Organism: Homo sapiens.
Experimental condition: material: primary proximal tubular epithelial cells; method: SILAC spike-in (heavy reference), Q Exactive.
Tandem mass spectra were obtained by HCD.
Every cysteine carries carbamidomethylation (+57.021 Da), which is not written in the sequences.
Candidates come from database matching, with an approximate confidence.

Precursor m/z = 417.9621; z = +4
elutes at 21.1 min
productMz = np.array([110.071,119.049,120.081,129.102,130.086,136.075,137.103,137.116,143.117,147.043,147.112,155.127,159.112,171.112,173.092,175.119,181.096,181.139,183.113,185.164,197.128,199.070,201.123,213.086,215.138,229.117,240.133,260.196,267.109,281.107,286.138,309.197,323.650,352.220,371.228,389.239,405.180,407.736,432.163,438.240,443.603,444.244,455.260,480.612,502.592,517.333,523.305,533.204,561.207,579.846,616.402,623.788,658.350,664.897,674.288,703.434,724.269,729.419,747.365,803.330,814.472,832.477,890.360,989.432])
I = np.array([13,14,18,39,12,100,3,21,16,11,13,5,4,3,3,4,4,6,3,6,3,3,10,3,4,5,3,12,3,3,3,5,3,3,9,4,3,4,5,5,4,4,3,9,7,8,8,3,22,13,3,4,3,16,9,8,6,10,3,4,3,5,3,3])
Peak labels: {"147.112": "y(1) +K", "260.196": "y(2) +L", "389.239": "y(3) +E", "517.333": "y(4) +K", "616.402": "y(5) +V", "703.434": "y(6) +S", "352.220": "y(6) 2+", "832.477": "y(7) +E", "502.592": "y(12) 3+", "724.269": "b(5)", "129.102": "y(1)-H2O", "130.086": "y(1)-NH3", "371.228": "y(3)-H2O", "814.472": "y(7)-H2O", "407.736": "y(7)-H2O 2+", "432.163": "internal-CRD", "444.244": "internal-ESVK", "561.207": "internal-CRDE", "136.075": "imm(Y)"}
Top candidate: YCRDEIESVKELK
Match confidence: very strong, 99%
Could also be: n/a
Chemical formula: C71H117N19O25S
Theoretical neutral mass: 1667.8189 Da
Share of listed intensity explained: 48%
Backbone bonds with an ion: 9 of 12
From protein: Integrin beta-3 (ITGB3, P05106)
Location: 660-672
Organism: Homo sapiens